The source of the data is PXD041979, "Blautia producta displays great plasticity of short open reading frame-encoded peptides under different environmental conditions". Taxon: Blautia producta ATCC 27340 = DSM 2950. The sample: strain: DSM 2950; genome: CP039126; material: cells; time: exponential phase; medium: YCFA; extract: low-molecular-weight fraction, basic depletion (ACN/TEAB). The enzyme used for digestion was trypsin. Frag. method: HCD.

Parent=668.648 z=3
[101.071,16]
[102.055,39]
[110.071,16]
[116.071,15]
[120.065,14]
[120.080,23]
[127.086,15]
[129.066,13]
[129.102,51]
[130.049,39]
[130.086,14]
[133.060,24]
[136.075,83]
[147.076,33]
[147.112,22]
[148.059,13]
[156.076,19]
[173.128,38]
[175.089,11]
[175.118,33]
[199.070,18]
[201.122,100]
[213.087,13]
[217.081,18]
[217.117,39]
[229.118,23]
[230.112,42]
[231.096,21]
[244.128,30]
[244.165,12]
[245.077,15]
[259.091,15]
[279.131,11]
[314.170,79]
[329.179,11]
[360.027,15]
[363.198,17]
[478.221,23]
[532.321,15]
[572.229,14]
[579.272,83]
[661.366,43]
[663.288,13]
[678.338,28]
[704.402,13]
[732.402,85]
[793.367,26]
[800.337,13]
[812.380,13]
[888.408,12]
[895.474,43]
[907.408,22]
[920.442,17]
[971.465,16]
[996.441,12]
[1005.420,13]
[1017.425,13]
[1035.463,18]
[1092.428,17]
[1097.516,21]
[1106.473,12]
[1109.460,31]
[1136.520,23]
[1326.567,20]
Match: RVYIEAYSDNDVTDSTR
Chance of being right: 99%
Mods: none | Chemical formula: C84H130N24O33 | Bond coverage: 11 of 16 | Source protein: MBL fold metallo-hydrolase (GXM18_26190, A0ABX6JIQ2) | Organism: Blautia producta | Measured neutral mass: 2002.922 Da | Order taken from the database: R1-I4, S8-D9, S15-T16
Fragment ions: {"732.402": "b6", "136.075": "imm Y", "579.272": "y5", "314.170": "internal IEA", "895.474": "b7", "661.366": "b5", "102.055": "imm E", "175.118": "y1", "1109.460": "y10", "678.338": "y6", "793.367": "y7", "120.080": "b2-NH3++", "478.221": "y4", "907.408": "y8", "1097.516": "b9", "363.198": "y3", "532.321": "b4", "704.402": "a6", "663.288": "y12-H2O++"}